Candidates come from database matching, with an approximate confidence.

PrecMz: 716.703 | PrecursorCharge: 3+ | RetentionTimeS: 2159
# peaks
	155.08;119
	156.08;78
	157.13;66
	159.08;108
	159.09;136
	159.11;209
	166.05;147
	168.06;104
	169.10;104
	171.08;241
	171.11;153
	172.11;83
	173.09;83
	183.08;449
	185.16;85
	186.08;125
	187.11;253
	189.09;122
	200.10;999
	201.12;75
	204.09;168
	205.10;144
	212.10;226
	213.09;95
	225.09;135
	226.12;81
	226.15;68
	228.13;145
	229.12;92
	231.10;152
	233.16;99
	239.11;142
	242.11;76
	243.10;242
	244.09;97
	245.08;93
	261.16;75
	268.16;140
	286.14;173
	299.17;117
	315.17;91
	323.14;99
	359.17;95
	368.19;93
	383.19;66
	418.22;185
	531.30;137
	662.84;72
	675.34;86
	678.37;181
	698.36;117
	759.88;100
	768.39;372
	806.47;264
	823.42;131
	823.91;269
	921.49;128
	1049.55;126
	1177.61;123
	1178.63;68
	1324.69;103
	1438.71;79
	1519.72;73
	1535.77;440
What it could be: {"AQVSVQPNFQQDKFLGRW": "99%"}
Modifications: none | Elemental formula: C98H146N28O27 | Theoretical neutral mass: 2147.0912 Da | Matched intensity: 65% | Cleavages seen: 13 of 17 | From protein: Prostaglandin-H2 D-isomerase (PTGDS, P41222) | Taxon: Homo sapiens | Neutral mass: 2147.087 Da
Peaks accounted for: 159.09 immonium W | 159.11 internal-VS-CO | 169.10 internal-VS-H2O | 171.11 internal-LG | 172.11 a(2) | 183.08 b(2)-NH3 | 187.11 internal-VS | 200.10 b(2) | 205.10 y(1) | 212.10 internal-PN | 226.12 internal-QP | 228.13 internal-QV | 233.16 internal-FL-CO | 244.09 internal-QD | 261.16 internal-FL | 299.17 b(3) | 315.17 internal-QVS | 359.17 internal-PNF | 368.19 b(4)-H2O | 418.22 y(3) | 531.30 y(4) | 662.84 y(10)^2+ | 678.37 y(5) | 759.88 y(12)-NH3^2+ | 768.39 y(12)^2+ | 806.47 y(6) | 823.42 y(13)-H2O^2+ | 823.91 y(13)-NH3^2+ | 921.49 y(7) | 1049.55 y(8) | 1177.61 y(9) | 1324.69 y(10) | 1438.71 y(11) | 1535.77 y(12)

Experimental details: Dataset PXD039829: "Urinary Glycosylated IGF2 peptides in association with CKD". Sample from Homo sapiens. Sample details: material: urine; method: CE-MS/MS, Orbitrap Velos, positive mode, HCD. Proteolytic digestion was not part of the sample preparation.